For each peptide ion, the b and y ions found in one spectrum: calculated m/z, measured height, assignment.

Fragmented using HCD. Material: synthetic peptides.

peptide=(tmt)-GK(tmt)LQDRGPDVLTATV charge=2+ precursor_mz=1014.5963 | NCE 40
219.134[10] <y2>
287.192[4] <b1>
607.375[2] <b7^2+>
644.450[11] <b2>
655.901[4] <b8^2+>
713.414[100] <b9^2+>
757.534[4] <b3>
762.949[10] <b10^2+>
819.491[12] <b11^2+>
870.014[9] <b12^2+>
885.592[7] <b4>
905.533[6] <b13^2+>
956.057[2] <b14^2+>
1028.573[22] <y10>
1156.720[2] <b6>
1384.743[2] <y13>
1425.821[3] <b9>

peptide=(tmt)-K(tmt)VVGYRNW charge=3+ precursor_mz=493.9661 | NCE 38
205.097[24] <y1>
294.218[76] <b1^2+>
343.752[71] <b2^2+>
393.286[61] <b3^2+>
421.797[92] <b4^2+>
503.328[100] <b5^2+>
581.379[26] <b6^2+>
695.326[54] <y5>
794.394[55] <y6>
893.463[53] <y7>

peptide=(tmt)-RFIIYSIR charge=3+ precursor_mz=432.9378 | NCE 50
175.119[100] <y1>
193.639[86] <b1^2+>
267.173[22] <b2^2+>
288.203[13] <y2>
323.716[17] <b3^2+>
375.235[23] <y3>
380.258[4] <b4^2+>
386.271[26] <b1>
533.340[17] <b2>
538.298[23] <y4>
646.424[12] <b3>
651.382[8] <y5>
759.508[4] <b4>
764.466[3] <y6>
911.535[2] <y7>

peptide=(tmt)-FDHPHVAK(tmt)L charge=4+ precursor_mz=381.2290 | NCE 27
132.102[24] <y1>
288.484[9] <b5^3+>
315.166[7] <b3^2+>
321.506[6] <b6^3+>
344.217[2] <y7^3+>
345.185[5] <b7^3+>
363.692[2] <b4^2+>
377.239[5] <b1>
398.766[4] <y5^2+>
432.222[100] <b5^2+>
447.292[8] <y6^2+>
481.756[27] <b6^2+>
489.360[56] <y2>
492.266[28] <b2>
517.274[7] <b7^2+>
560.397[21] <y3>
629.324[25] <b3>
659.465[5] <y4>
726.377[2] <b4>

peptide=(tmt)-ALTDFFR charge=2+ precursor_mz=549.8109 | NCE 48
175.119[89] <y1>
301.207[50] <b1>
322.187[11] <y2>
414.291[25] <b2>
469.256[57] <y3>
515.339[13] <b3>
584.283[5] <y4>
630.366[100] <b4>
685.330[3] <y5>
777.434[5] <b5>
798.414[4] <y6>

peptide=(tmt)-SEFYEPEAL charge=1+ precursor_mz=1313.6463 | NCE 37
132.102[3] <y1>
203.139[2] <y2>
317.202[25] <b1>
429.234[5] <y4>
446.245[100] <b2>
593.313[96] <b3>
756.377[52] <b4>
885.419[38] <b5>
982.472[4] <b6>
1111.515[4] <b7>

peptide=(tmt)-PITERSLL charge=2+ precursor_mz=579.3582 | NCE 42
132.102[27] <y1>
245.186[14] <y2>
327.223[8] <b1>
413.753[82] <b5^2+>
440.307[100] <b2>
457.269[24] <b6^2+>
488.319[59] <y4>
513.811[16] <b7^2+>
541.355[63] <b3>
617.362[16] <y5>
670.397[62] <b4>
718.409[33] <y6>
831.493[17] <y7>

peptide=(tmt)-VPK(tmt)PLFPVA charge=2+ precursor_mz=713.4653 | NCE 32
189.123[1] <y2>
286.176[21] <y3>
329.239[50] <b1>
433.245[5] <y4>
497.347[23] <b5^2+>
549.350[2] <y8^2+>
570.881[100] <b6^2+>
619.407[7] <b7^2+>
643.381[4] <y6>
668.941[35] <b8^2+>
783.549[5] <b3>
993.686[4] <b5>
1097.692[25] <y8>
1140.755[10] <b6>

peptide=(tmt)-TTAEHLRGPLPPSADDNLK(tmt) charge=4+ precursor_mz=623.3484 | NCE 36
331.218[2] <b1>
365.875[2] <b8^3+>
376.276[62] <y1>
385.206[4] <b5^2+>
398.226[2] <b9^3+>
432.266[1] <b2>
435.921[11] <b10^3+>
468.272[4] <b11^3+>
489.360[17] <y2>
503.303[2] <b3>
519.798[5] <b7^2+>
544.793[3] <y8^2+>
548.309[4] <b8^2+>
553.312[1] <b14^3+>
593.319[5] <y9^2+>
596.835[9] <b9^2+>
629.997[2] <b16^3+>
632.345[7] <b4>
653.377[100] <b10^2+>
701.904[6] <b11^2+>
718.430[8] <y4>
769.404[3] <b5>
793.946[14] <b13^2+>
829.465[4] <b14^2+>
833.457[8] <y5>
886.978[7] <b15^2+>
904.494[3] <y6>
944.492[11] <b16^2+>
991.526[4] <y7>
1001.513[5] <b17^2+>
1088.578[6] <y8>
1305.748[2] <b10>

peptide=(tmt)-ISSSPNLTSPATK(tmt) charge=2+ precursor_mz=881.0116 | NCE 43
343.254[67] <b1>
376.276[59] <y1>
430.286[51] <b2>
477.323[45] <y2>
517.318[52] <b3>
548.361[9] <y3>
604.350[55] <b4>
645.413[100] <y4>
732.445[39] <y5>
815.446[39] <b6>
833.493[17] <y6>
928.530[17] <b7>
946.577[8] <y7>
1029.578[12] <b8>
1116.610[4] <b9>
1157.673[8] <y9>

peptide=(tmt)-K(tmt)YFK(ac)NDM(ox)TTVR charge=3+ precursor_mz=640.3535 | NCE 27
175.119[33] <y1>
274.187[3] <y2>
294.218[14] <b1^2+>
375.235[8] <y3>
375.749[12] <b2^2+>
449.284[14] <b3^2+>
476.283[3] <y4>
534.336[22] <b4^2+>
591.358[13] <b5^2+>
623.318[23] <y5>
648.871[100] <b6^2+>
722.389[5] <b7^2+>
772.913[5] <b8^2+>
823.437[8] <b9^2+>
852.388[4] <y7>
872.971[6] <b10^2+>
1022.494[2] <y8>
1169.562[2] <y9>

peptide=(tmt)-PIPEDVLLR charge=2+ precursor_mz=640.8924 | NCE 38
175.119[81] <y1>
288.203[8] <y2>
327.223[5] <b1>
401.287[5] <y3>
440.307[84] <b2>
500.355[100] <y4>
615.382[17] <y5>
666.402[10] <b4>
781.429[85] <b5>
841.478[56] <y7>
880.498[32] <b6>
954.562[6] <y8>
993.582[20] <b7>

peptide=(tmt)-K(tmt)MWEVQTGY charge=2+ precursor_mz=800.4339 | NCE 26
182.081[6] <y1>
239.103[6] <y2>
340.150[8] <y3>
468.209[6] <y4>
517.299[31] <b4^2+>
566.833[31] <b5^2+>
587.428[7] <b1>
630.862[100] <b6^2+>
681.386[68] <b7^2+>
709.897[39] <b8^2+>
718.469[5] <b2>
904.548[4] <b3>
1033.590[15] <b4>
1132.659[16] <b5>
1260.718[10] <b6>

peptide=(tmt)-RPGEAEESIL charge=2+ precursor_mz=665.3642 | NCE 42
132.102[12] <y1>
245.186[8] <y2>
370.716[8] <b5^2+>
386.271[24] <b1>
435.238[52] <b6^2+>
499.759[100] <b7^2+>
540.346[1] <b3>
543.275[63] <b8^2+>
599.817[4] <b9^2+>
669.388[8] <b4>
740.425[3] <b5>
869.468[10] <b6>
998.510[16] <b7>
1085.542[13] <b8>